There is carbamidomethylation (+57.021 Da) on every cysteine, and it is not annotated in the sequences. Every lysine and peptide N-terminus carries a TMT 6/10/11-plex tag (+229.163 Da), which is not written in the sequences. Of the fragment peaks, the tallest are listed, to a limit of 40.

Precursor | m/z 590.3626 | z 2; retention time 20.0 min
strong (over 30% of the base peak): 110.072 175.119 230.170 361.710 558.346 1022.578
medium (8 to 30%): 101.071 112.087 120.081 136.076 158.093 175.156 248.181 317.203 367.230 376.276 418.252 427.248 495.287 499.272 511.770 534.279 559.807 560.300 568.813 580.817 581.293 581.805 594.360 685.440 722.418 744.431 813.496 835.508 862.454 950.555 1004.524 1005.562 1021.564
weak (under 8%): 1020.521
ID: HQVQLLGR
Chance of being right: 99%
Modified residues: only the fixed ones
Formula: C49[13C]4H91N16[15N]O13
Order not fixed by the main ion series: L6-G7
Peak assignments: 101.071 is immonium Q | 110.072 is immonium H | 112.087 is immonium R-NH3 | 158.093 is y1-NH3 | 175.119 is y1 | 230.170 is whole tag | 361.710 is b4++ | 367.230 is b1 | 418.252 is b5++ | 495.287 is b2 | 594.360 is b3 | 685.440 is y6 | 722.418 is b4 | 813.496 is y7 | 835.508 is b5

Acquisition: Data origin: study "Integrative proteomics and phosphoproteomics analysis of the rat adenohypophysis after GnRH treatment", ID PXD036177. Sample origin: Rattus norvegicus. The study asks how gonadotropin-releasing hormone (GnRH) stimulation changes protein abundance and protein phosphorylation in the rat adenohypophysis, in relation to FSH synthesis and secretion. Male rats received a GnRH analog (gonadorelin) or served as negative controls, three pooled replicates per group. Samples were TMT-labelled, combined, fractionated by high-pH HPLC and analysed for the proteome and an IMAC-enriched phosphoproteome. Experimental condition: material: adenohypophysis; multiplexed conditions: negative control and GnRH (gonadorelin) treated. Digestion was done with trypsin. Instrument = Q Exactive HF; fragmentation = HCD.